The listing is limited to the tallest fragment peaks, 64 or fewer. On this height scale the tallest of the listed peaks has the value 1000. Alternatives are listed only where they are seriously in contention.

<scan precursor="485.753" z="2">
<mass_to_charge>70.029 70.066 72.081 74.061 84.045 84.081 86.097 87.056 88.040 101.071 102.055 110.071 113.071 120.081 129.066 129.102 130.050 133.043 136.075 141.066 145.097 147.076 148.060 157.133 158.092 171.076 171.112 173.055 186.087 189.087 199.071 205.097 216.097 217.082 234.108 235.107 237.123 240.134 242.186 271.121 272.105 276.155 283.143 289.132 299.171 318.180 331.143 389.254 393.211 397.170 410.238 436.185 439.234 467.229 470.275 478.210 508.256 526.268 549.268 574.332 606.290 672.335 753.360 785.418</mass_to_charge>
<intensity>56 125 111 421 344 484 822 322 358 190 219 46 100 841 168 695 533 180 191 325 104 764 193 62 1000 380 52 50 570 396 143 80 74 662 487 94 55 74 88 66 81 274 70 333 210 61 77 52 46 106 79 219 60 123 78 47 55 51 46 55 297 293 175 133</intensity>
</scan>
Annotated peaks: {"84.045": "imm Q-NH3", "84.081": "imm K-NH3", "86.097": "imm L/I", "87.056": "a1", "101.071": "imm Q", "120.081": "imm F", "129.066": "y1-H2O", "130.050": "y1-NH3", "136.075": "imm Y", "147.076": "y1", "158.092": "a2", "186.087": "b2", "216.097": "y2-H2O", "217.082": "y2-NH3", "234.108": "y2", "242.186": "IK internal", "299.171": "b3", "389.254": "IKF internal", "393.211": "y6++", "397.170": "y3", "410.238": "b4-NH3", "439.234": "KFY internal", "526.268": "KFYS internal", "574.332": "b5", "672.335": "y5", "785.418": "y6"}
ID: NAIKFYSQ - 99%
Explained intensity: 58% | Protein match: Serine/threonine-protein phosphatase 5 (PPP5C, P53041) | Residues: 46-53 | Peptide ends: one end was not made by the enzyme | Residues whose order the peaks leave open: N1-A2, K4-F5

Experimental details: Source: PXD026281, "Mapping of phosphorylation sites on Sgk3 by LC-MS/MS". The analysed material came from Homo sapiens. The study maps phosphorylation sites on recombinant human Sgk3 kinase purified from two expression hosts, insect Sf9 cells and human HEK 293T cells, to check stimulation loop, turn motif and hydrophobic motif phosphorylation. Each purified protein was digested with GluC and analysed by LC-MS/MS. Experimental condition: strain: HEK 293T cells (expression host); material: purified recombinant Sgk3 protein; extract: GluC digest. The protease used was Glu-C. Instrument | Q Exactive. Charge deconvolution was applied to those fragments whose charge was readable.